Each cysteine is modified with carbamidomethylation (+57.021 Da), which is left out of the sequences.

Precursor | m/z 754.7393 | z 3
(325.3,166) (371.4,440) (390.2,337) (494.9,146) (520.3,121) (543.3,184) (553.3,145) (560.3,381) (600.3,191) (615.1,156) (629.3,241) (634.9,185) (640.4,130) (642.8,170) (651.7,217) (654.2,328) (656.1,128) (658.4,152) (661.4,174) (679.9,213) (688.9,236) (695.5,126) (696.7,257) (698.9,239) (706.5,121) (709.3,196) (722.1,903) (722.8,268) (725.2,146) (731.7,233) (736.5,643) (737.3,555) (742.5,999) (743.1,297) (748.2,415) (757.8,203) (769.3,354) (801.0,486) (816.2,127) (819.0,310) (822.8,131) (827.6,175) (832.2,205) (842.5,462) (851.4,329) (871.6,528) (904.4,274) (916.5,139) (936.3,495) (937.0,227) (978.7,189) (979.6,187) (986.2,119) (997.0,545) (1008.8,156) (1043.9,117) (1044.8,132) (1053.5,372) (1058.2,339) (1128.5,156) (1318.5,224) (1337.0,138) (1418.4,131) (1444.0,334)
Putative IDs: {"GVIGSSVVQVFELGAASTGLNEK": "90%"}
Modified residues: none | Mass error: +2.5 ppm | Matched intensity: 26% | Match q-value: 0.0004 | Taxon: Trichococcus patagoniensis
What each peak is: y20(2+) = 997.0, b19-H2O(2+) = 871.6, y7 = 748.2, y5 = 560.3, y21(2+) = 1053.5, y3 = 390.2, b15(2+) = 722.8, b20(2+) = 937.0, y16(2+) = 832.2, b16(2+) = 757.8, y14-H2O(2+) = 709.3, b7 = 600.3, y5-NH3 = 543.3, b9 = 827.6, y6 = 661.4, b13(2+) = 658.4

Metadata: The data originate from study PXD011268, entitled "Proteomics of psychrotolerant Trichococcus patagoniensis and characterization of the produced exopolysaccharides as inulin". The biological source of the sample is Trichococcus patagoniensis. Sample conditions: strain: DSM 18806T; material: cells; treatment: growth at 30 °C; extract: French press lysate, in-gel tryptic digest; fraction: gel slice b. For digestion, trypsin was used. Acquired on LTQ Orbitrap with CID. Fragment masses are of low resolution, good to about 0.5 m/z.